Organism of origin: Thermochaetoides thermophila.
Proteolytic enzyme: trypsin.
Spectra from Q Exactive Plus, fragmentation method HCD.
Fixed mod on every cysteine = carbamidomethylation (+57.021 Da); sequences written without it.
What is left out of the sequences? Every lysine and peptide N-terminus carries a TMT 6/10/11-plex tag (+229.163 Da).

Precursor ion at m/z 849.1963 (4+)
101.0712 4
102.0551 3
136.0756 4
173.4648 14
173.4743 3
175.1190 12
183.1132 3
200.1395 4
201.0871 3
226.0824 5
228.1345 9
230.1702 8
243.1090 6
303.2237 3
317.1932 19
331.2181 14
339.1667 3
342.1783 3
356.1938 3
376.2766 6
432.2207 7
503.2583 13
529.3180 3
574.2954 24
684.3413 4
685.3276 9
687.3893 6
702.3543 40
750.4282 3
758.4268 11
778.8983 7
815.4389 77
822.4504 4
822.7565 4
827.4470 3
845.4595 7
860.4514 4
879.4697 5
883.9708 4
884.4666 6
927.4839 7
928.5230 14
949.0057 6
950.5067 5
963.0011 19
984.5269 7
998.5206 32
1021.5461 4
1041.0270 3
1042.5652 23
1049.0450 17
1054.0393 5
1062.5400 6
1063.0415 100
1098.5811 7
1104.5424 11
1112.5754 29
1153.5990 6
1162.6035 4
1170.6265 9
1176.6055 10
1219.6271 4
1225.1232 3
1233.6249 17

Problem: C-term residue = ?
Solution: R, arginine.

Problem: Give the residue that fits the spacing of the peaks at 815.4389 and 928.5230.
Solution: The two peaks differ by 113.0841; this matches leucine or isoleucine (L/I), residue mass 113.0841.

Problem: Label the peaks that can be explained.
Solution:
| m/z | ion |
|---|---|
| 101.0712 | Q immonium |
| 102.0551 | E immonium |
| 175.1190 | y1 |
| 200.1395 | int(VQ-CO) |
| 201.0871 | int(AE) |
| 228.1345 | int(VQ) |
| 230.1702 | whole tag |
| 243.1090 | int(QN) |
| 303.2237 | a1 |
| 317.1932 | y3 |
| 331.2181 | b1 |
| 342.1783 | int(VQN) |
| 356.1938 | int(QNI) |
| 432.2207 | y4 |
| 503.2583 | y5 |
| 529.3180 | b3 |
| 574.2954 | y6 |
| 684.3413 | y7-H2O |
| 685.3276 | y7-NH3 |
| 687.3893 | b5 |
| 702.3543 | y7 |
| 758.4268 | b6 |
| 778.8983 | b15(2+) |
| 815.4389 | y8 |
| 827.4470 | b7-H2O |
| 845.4595 | b7 |
| 883.9708 | b17(2+) |
| 884.4666 | b17(2+) 13C |
| 927.4839 | b18(2+) |
| 928.5230 | y9 |
| 963.0011 | b19(2+) |
| 998.5206 | b20(2+) |
| 1042.5652 | y10 |
| 1054.0393 | b21-H2O(2+) |
| 1063.0415 | b21(2+) |
| 1104.5424 | b10 |
| 1112.5754 | b22(2+) |
| 1153.5990 | y11-NH3 |
| 1170.6265 | y11 |
| 1176.6055 | b23(2+) |
| 1225.1232 | b24-NH3(2+) |
| 1233.6249 | b24(2+) |

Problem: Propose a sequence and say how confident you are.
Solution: TPTGTASSGDAAGPRPLSAAEVQNIIQAADAAR [near certain, 99%]